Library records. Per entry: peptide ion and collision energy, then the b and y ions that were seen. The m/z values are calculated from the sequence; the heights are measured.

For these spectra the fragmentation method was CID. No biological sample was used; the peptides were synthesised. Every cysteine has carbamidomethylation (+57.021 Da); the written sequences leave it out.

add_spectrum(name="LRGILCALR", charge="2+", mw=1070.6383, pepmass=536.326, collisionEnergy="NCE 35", peaks={175.1190: (224, "y1"), 260.1390: (50, "y4++"), 270.1924: (161, "b2"), 277.1947: (61, "b5++"), 288.2030: (175, "y2"), 316.6811: (11, "y5++"), 327.2139: (52, "b3"), 357.2100: (60, "b6++"), 359.2401: (109, "y3"), 373.2231: (19, "y6++"), 392.7285: (53, "b7++"), 401.7338: (21, "y7++"), 440.2980: (89, "b4"), 449.2706: (38, "b8++"), 479.7844: (243, "y8++"), 519.2708: (980, "y4"), 553.3820: (110, "b5"), 632.3549: (305, "y5"), 713.4127: (97, "b6"), 745.4389: (90, "y6"), 784.4498: (382, "b7"), 802.4604: (999, "y7"), 897.5339: (624, "b8"), 958.5615: (54, "y8")})

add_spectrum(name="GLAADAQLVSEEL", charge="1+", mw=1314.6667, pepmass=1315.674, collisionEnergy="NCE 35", peaks={428.2140: (24, "b5"), 477.2191: (6, "y4"), 499.2511: (33, "b6"), 576.2875: (9, "y5"), 627.3097: (84, "b7"), 689.3716: (34, "y6"), 740.3937: (241, "b8"), 817.4302: (55, "y7"), 839.4622: (914, "b9"), 888.4673: (47, "y8"), 926.4942: (187, "b10"), 1003.4942: (13, "y9"), 1055.5367: (484, "b11"), 1074.5314: (29, "y10"), 1145.5685: (40, "y11"), 1184.5793: (999, "b12"), 1258.6525: (5, "y12")})

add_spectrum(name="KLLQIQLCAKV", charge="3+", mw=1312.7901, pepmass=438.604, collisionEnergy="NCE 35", peaks={159.1128: (177, "y3++"), 178.1388: (3, "b3++"), 239.1281: (18, "y4++"), 242.1681: (75, "b4++"), 242.1863: (75, "b2"), 246.1812: (49, "y2"), 295.6702: (70, "y5++"), 298.7101: (75, "b5++"), 317.2183: (87, "y3"), 355.2704: (90, "b3"), 359.6995: (123, "y6++"), 362.7394: (360, "b6++"), 416.2415: (341, "y7++"), 419.2815: (166, "b7++"), 477.2490: (190, "y4"), 480.2708: (47, "y8++"), 483.3289: (257, "b4"), 499.2968: (35, "b8++"), 534.8154: (67, "b9++"), 536.8128: (41, "y9++"), 590.3331: (344, "y5"), 593.3549: (32, "y10++"), 596.4130: (136, "b5"), 598.8629: (999, "b10++"), 718.3916: (111, "y6"), 724.4716: (45, "b6"), 831.4757: (4, "y7"), 837.5557: (14, "b7"), 997.5863: (5, "b8"), 1068.6234: (28, "b9")})

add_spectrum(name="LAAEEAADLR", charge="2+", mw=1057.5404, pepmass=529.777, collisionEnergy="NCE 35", peaks={175.1190: (54, "y1"), 185.1284: (242, "b2"), 256.1656: (117, "b3"), 273.1557: (1, "y5++"), 288.2030: (507, "y2"), 337.6770: (5, "y6++"), 385.2082: (206, "b4"), 402.1983: (14, "y7++"), 403.2299: (257, "y3"), 437.7169: (284, "y8++"), 473.2354: (41, "y9++"), 474.2671: (404, "y4"), 514.2507: (219, "b5"), 545.3042: (504, "y5"), 585.2878: (185, "b6"), 656.3250: (177, "b7"), 674.3468: (582, "y6"), 771.3519: (321, "b8"), 803.3893: (347, "y7"), 874.4265: (999, "y8"), 884.4360: (75, "b9"), 945.4636: (89, "y9")})

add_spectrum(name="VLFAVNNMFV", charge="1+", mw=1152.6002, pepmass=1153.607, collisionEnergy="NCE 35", peaks={360.2282: (54, "b3"), 396.1952: (11, "y3"), 431.2653: (67, "b4"), 510.2381: (9, "y4"), 530.3337: (150, "b5"), 624.2810: (98, "y5"), 644.3766: (83, "b6"), 723.3494: (128, "y6"), 758.4196: (169, "b7"), 794.3865: (85, "y7"), 889.4600: (928, "b8"), 941.4550: (202, "y8"), 1036.5284: (999, "b9"), 1054.5391: (16, "y9")})

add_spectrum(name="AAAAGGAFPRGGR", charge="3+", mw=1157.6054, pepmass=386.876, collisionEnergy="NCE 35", peaks={143.0815: (141, "b2"), 145.0846: (1, "y3++"), 175.1190: (2, "y1"), 214.1186: (99, "b3"), 232.1404: (2, "y2"), 271.6615: (8, "y5++"), 285.1557: (121, "b4"), 289.1619: (1, "y3"), 342.1772: (38, "b5"), 345.1957: (26, "y6++"), 380.7143: (120, "y7++"), 399.1987: (3, "b6"), 409.2250: (130, "y8++"), 437.7357: (811, "y9++"), 445.2630: (2, "y4"), 464.2434: (3, "b11++"), 470.2358: (12, "b7"), 473.2543: (372, "y10++"), 508.7729: (999, "y11++"), 542.3157: (1, "y5"), 544.2914: (48, "y12++"), 617.3042: (3, "b8"), 689.3842: (1, "y6")})

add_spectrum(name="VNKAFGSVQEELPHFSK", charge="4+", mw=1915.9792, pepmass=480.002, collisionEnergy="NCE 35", peaks={147.1128: (16, "y1"), 173.4289: (14, "y4+++"), 191.1103: (16, "y3++"), 207.1290: (8, "b4++"), 214.1186: (57, "b2"), 234.1448: (22, "y2"), 259.6397: (37, "y4++"), 280.6632: (16, "b5++"), 286.4887: (11, "y7+++"), 308.1661: (140, "y5++"), 309.1739: (18, "b6++"), 329.5029: (23, "y8+++"), 342.2136: (35, "b3"), 352.6899: (43, "b7++"), 364.7081: (118, "y6++"), 372.1891: (263, "y9+++"), 381.2133: (52, "y3"), 402.2242: (132, "b8++"), 405.2119: (219, "y10+++"), 413.2507: (43, "b4"), 429.2294: (168, "y7++"), 434.2226: (72, "y11+++"), 453.2297: (94, "y12+++"), 466.2534: (170, "b9++"), 493.7507: (264, "y8++"), 502.2525: (51, "y13+++"), 512.9317: (26, "b14+++"), 518.2722: (49, "y4"), 530.7747: (64, "b10++"), 557.7800: (999, "y9++"), 560.3191: (90, "b5"), 568.6299: (480, "y15+++"), 595.2960: (145, "b11++"), 606.6442: (696, "y16+++"), 607.3142: (469, "y10++"), 615.3250: (379, "y5"), 617.3406: (104, "b6"), 650.8303: (40, "y11++"), 651.8381: (66, "b12++"), 679.3409: (141, "y12++"), 700.3644: (6, "b13++"), 704.3726: (214, "b7"), 728.4090: (60, "y6"), 752.8752: (18, "y13++"), 788.3937: (39, "y14++"), 803.4410: (80, "b8"), 852.4412: (1, "y15++"), 857.4516: (35, "y7"), 931.4996: (5, "b9"), 986.4942: (22, "y8"), 1114.5527: (2, "y9"), 1300.6532: (2, "y11"), 1357.6747: (1, "y12")})

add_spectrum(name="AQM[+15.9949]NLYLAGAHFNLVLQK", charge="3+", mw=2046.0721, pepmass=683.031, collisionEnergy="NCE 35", peaks={200.1030: (18, "b2"), 244.1656: (3, "y4++"), 275.1714: (7, "y2"), 347.1384: (11, "b3"), 388.2554: (18, "y3"), 431.2633: (1, "y7++"), 461.1813: (19, "b4"), 487.3239: (18, "y4"), 499.7927: (15, "y8++"), 535.3113: (13, "y9++"), 563.8220: (77, "y10++"), 574.2654: (54, "b5"), 599.3406: (81, "y11++"), 600.4079: (17, "y5"), 655.8826: (199, "y12++"), 667.3215: (20, "b12++"), 714.4509: (17, "y6"), 724.3430: (7, "b13++"), 737.3287: (367, "b6"), 737.4142: (367, "y13++"), 780.8850: (16, "b14++"), 793.9563: (94, "y14++"), 830.4193: (13, "b15++"), 850.9778: (295, "y15++"), 861.5193: (28, "y7"), 921.4499: (15, "b8"), 924.4955: (999, "y16++"), 950.9905: (9, "b17++"), 978.4713: (2, "b9"), 988.5248: (1, "y17++"), 998.5782: (18, "y8"), 1049.5084: (5, "b10"), 1069.6152: (3, "y9"), 1126.6367: (20, "y10"), 1197.6738: (12, "y11"), 1310.7579: (4, "y12"), 1447.6787: (1, "b13"), 1473.8213: (2, "y13"), 1659.8312: (1, "b15")})

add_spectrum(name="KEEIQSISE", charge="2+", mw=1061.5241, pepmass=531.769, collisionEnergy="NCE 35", peaks={235.0925: (572, "y2"), 258.1448: (7, "b2"), 348.1765: (33, "y3"), 358.1847: (4, "b6++"), 387.1874: (35, "b3"), 414.7267: (26, "b7++"), 435.2086: (261, "y4"), 458.2427: (158, "b8++"), 500.2715: (172, "b4"), 563.2672: (147, "y5"), 628.3301: (351, "b5"), 676.3512: (45, "y6"), 715.3621: (75, "b6"), 805.3938: (16, "y7"), 828.4462: (999, "b7"), 915.4782: (248, "b8"), 934.4364: (6, "y8")})

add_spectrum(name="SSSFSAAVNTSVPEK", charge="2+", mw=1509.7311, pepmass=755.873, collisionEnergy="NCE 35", peaks={262.1034: (6, "b3"), 276.1554: (14, "y2"), 373.2082: (999, "y3"), 409.1718: (5, "b4"), 437.2375: (5, "y8++"), 472.2766: (296, "y4"), 496.2038: (31, "b5"), 508.2746: (2, "y10++"), 551.7906: (4, "y11++"), 559.3086: (76, "y5"), 567.2409: (35, "b6"), 638.2780: (54, "b7"), 660.3563: (78, "y6"), 668.8408: (15, "y13++"), 712.3568: (16, "y14++"), 737.3464: (162, "b8"), 774.3992: (259, "y7"), 851.3893: (28, "b9"), 873.4677: (184, "y8"), 944.5048: (196, "y9"), 952.4371: (46, "b10"), 1015.5419: (66, "y10"), 1039.4691: (125, "b11"), 1102.5739: (286, "y11"), 1138.5375: (502, "b12"), 1235.5902: (9, "b13"), 1249.6423: (10, "y12"), 1336.6743: (4, "y13"), 1364.6328: (45, "b14"), 1423.7063: (2, "y14")})

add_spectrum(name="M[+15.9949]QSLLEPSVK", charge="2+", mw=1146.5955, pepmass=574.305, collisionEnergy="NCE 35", peaks={246.1812: (23, "y2"), 276.1013: (332, "b2"), 280.1579: (5, "y5++"), 333.2133: (36, "y3"), 363.1333: (206, "b3"), 393.2420: (18, "y7++"), 430.2660: (999, "y4"), 436.7580: (8, "y8++"), 476.2173: (212, "b4"), 500.7873: (34, "y9++"), 559.3086: (519, "y5"), 589.3014: (137, "b5"), 672.3926: (964, "y6"), 718.3440: (375, "b6"), 785.4767: (381, "y7"), 815.3968: (24, "b7"), 872.5088: (814, "y8"), 902.4288: (22, "b8"), 1000.5673: (126, "y9"), 1001.4972: (177, "b9")})

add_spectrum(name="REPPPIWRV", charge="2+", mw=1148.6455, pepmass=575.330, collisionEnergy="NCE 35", peaks={240.6319: (19, "b4++"), 274.1874: (8, "y2"), 286.1510: (679, "b2"), 287.1790: (46, "y4++"), 289.1583: (12, "b5++"), 335.7054: (31, "y5++"), 383.2037: (31, "b3"), 384.2318: (64, "y6++"), 432.7581: (150, "y7++"), 438.7400: (18, "b7++"), 460.2667: (29, "y3"), 480.2565: (10, "b4"), 497.2794: (6, "y8++"), 516.7905: (489, "b8++"), 670.4035: (37, "y5"), 690.3933: (329, "b6"), 767.4563: (49, "y6"), 864.5090: (999, "y7"), 876.4727: (116, "b7"), 993.5516: (140, "y8"), 1032.5737: (4, "b8")})